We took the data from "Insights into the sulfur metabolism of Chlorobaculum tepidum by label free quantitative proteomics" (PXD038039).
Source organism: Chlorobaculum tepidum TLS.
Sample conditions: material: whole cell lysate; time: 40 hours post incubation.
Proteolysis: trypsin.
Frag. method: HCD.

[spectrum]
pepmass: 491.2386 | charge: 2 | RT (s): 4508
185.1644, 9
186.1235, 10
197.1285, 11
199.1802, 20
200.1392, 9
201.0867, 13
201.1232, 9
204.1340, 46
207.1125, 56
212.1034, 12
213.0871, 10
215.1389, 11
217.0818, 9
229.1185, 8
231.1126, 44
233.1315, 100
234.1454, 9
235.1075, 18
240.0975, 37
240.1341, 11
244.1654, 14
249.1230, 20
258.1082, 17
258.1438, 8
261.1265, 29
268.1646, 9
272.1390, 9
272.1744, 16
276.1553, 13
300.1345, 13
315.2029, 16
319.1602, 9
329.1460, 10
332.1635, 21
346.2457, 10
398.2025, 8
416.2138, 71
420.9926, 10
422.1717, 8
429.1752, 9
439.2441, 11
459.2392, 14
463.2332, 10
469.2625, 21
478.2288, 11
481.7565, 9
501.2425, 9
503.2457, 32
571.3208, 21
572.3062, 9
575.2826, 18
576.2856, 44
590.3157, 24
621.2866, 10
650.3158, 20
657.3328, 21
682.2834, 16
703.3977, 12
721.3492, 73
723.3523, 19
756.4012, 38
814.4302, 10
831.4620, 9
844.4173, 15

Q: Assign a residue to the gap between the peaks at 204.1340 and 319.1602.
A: It works out to 115.0262, which fits aspartate (D) (residue mass 115.0269).

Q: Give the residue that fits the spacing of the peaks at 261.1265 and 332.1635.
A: gap=71.0370; residue=alanine (A); residue mass=71.0371

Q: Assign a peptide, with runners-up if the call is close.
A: M[+15.9949]IAFSPDGK [99%]

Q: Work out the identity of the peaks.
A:
ion	m/z
a2	233.1315
y7	721.3492
y4	416.2138
y2	204.1340
y5	503.2457
b2	261.1265
b3	332.1635
y6	650.3158
precursor-CH4SO^2+	459.2392
b2-CH4SO	197.1285
y2-H2O	186.1235
b3-CH4SO	268.1646
y3	319.1602
y4-H2O	398.2025